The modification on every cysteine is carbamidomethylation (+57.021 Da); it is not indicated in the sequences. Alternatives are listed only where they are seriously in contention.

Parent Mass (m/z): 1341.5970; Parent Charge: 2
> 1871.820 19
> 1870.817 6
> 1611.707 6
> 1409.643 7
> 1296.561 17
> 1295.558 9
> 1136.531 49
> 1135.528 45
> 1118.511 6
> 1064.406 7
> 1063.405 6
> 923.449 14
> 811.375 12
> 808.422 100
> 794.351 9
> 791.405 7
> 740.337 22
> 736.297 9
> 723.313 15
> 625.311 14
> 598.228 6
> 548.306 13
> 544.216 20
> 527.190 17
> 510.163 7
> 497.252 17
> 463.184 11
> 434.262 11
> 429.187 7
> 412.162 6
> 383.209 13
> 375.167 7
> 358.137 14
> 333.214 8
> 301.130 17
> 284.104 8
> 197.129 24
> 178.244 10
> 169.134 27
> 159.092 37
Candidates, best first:
#1 AVWNQDAPYNDLCPDDPYNTSVK (confidence 90%)
Formula: C117H168N30O41S
Precursor error: +3.4 ppm
Explained intensity: 52%
Backbone bonds with an ion: 7 of 22
Protein: Trypsin (CTM46_07935, A0A2D3LL73)
Organism: Prevotella intermedia
Residues whose order the peaks leave open: A1-L12, P14-D15, P17-Y18, S21-K23
Peak annotations: 808.42 y7+; 1136.53 y10+ iso1; 1135.53 y10+; 159.09 imm W; 544.22 internal-WNQD; 358.14 internal-NQD; 923.45 y8+; 548.31 y5+; 434.26 y4+; 1295.56 y11+; 333.21 y3+; 375.17 internal-PYN; 429.19 internal-WNQ; 1118.51 y10-NH3+

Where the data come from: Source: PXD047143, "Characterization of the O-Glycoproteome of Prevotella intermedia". Sampled organism(s): Prevotella intermedia ATCC 25611 = DSM 20706. Sample details: strain: ATCC 25611. Peptides were generated by digestion with trypsin. MS instrument: Orbitrap Fusion Lumos.